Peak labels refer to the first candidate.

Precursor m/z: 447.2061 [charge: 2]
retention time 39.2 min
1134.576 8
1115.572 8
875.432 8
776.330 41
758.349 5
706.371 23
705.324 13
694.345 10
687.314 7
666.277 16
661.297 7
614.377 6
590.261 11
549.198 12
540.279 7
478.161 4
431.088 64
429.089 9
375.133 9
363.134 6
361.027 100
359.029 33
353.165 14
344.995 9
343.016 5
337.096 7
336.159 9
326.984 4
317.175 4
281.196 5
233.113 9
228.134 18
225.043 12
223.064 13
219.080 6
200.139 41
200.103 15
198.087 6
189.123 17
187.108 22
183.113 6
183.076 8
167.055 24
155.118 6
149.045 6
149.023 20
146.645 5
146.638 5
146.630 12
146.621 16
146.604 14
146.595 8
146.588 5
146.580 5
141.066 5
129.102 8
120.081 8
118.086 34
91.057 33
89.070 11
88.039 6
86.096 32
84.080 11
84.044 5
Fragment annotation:
mz,ion
118.086,y1 +V
233.113,y2 +D
666.277,y7
228.134,b2 +LN
590.261,b6
661.297,b7 +A
776.330,b8 +D
200.139,a2
363.134,internal-GM[+15.9949]TG
86.096,L/I immonium
88.039,D immonium
Best hit: LNGM[+15.9949]TGADV, probability 45%; else NIASGM[+15.9949]ADV, probability 15%
Neutral mass: 892.398 Da

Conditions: This one is from Homo sapiens. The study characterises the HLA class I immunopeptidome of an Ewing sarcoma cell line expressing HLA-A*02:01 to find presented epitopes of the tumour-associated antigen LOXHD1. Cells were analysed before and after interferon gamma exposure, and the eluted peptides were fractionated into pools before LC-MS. No protease was added before measurement. Data were collected on Orbitrap Fusion.